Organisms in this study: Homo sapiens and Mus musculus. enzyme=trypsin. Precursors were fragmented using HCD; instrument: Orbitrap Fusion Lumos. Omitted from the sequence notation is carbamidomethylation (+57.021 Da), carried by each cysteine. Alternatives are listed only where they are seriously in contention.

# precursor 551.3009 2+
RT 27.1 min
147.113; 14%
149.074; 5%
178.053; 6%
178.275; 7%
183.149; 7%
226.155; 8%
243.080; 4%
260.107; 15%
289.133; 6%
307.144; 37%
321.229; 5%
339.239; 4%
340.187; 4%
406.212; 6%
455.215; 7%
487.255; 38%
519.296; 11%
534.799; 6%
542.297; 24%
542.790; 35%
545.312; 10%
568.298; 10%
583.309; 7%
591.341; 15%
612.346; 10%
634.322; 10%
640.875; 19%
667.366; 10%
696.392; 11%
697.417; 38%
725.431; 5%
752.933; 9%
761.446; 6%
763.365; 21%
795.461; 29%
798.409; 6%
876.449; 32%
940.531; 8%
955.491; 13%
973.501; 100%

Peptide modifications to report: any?
Nope.

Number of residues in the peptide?
Its length is 9 residues.

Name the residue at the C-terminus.
Lysine, written K.

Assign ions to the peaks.
973.501 = y8 | 487.255 = y8++ | 307.144 = y2 | 542.790 = p-NH3++ | 876.449 = y7 | 795.461 = b7 | 542.297 = p-H2O++ | 763.365 = y6 | 260.107 = int VC | 147.113 = y1 | 955.491 = b8 | 696.392 = b6 | 519.296 = y4 | 667.366 = int PLEDLV | 568.298 = int PLEDL | 634.322 = y5 | 226.155 = b2 | 455.215 = int PLED | 583.309 = b5 | 406.212 = y3 | 289.133 = y2-H2O | 321.229 = b3-H2O | 340.187 = b6-NH3++ | 339.239 = b3

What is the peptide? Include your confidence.
KPLEDLVCK
Probability: 99%
Close rivals: none

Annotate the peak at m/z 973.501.
m/z 973.501: y8, the last 8 residues (PLEDLVCK), charge 1+.

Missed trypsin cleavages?
Missed sites: 0.

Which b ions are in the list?
b2, b3, b5, b6, b7 and b8.

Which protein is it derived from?
E3 ubiquitin-protein ligase listerin (LTN1, O94822, Homo sapiens), residues 588 to 596; it is shared, with other genes numbering 1.